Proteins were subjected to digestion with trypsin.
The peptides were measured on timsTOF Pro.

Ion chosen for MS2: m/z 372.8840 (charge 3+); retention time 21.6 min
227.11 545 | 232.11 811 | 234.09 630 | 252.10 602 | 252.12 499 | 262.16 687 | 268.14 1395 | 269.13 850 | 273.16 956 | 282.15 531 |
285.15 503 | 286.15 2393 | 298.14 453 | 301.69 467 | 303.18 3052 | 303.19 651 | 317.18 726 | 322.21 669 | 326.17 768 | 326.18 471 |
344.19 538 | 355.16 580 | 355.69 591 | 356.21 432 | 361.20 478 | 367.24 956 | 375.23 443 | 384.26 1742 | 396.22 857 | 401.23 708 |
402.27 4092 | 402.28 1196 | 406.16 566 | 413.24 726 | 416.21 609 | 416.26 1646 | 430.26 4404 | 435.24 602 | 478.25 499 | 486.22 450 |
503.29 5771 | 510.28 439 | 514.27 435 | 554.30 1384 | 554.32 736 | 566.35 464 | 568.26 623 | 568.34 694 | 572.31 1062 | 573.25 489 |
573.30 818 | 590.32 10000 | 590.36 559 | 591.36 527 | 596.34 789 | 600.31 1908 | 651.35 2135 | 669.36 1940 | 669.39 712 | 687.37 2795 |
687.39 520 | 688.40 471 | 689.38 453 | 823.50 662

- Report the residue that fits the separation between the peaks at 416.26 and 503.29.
  gap=87.03; residue=serine (S); residue mass=87.03

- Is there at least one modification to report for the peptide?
  No, nothing to report.

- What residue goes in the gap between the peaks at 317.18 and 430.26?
  The gap is 113.08, which matches leucine or isoleucine (L/I), residue mass 113.08.

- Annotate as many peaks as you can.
  303.18  y2
416.26  y3
503.29  y4
590.32  y5
687.37  y6
344.19  y6++
317.18  b3
430.26  b4
286.15  y2-NH3
572.31  y5-H2O
573.30  y5-NH3
669.36  y6-H2O
435.24  y8-H2O++
413.24  b4-NH3
510.28  b5-NH3
596.34  b6-H2O
402.27  a4
416.21  int. SSLQ

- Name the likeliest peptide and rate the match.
  KTSIPSSLQR (confidence 0.99)

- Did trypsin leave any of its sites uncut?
  1 left uncut: after K1.

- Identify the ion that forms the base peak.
  m/z 590.32: y5, the last 5 residues (SSLQR), charge 1+.

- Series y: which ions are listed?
  y2, y3, y4, y5 and y6.

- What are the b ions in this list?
  b3 and b4.